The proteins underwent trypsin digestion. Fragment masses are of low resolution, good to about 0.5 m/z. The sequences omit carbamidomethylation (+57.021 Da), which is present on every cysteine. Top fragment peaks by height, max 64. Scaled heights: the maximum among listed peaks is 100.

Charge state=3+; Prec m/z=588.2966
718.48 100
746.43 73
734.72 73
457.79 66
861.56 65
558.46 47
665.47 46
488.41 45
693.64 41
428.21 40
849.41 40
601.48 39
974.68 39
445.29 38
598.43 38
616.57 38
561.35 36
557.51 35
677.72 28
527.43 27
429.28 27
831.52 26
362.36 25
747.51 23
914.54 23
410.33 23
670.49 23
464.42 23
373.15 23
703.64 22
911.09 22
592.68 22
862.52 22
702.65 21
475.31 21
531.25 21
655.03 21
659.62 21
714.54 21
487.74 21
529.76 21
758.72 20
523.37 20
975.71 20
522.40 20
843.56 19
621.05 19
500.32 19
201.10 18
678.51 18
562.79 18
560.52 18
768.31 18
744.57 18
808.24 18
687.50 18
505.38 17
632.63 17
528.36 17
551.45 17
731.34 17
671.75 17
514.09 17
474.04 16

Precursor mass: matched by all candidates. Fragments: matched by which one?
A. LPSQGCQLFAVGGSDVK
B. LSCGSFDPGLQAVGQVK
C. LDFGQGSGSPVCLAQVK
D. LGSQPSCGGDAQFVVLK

Candidate C. b and y ions with a match: 2 for A, 3 for B, 11 for C and 1 for D.

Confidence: 0.99
Peak assignments: 445.29 = y4+, 457.79 = y8++, 474.04 = b10++, 523.37 = b11++, 529.76 = y10++, 558.46 = y5+, 561.35 = b5+, 718.48 = y6+, 849.41 = b9+, 914.54 = y8+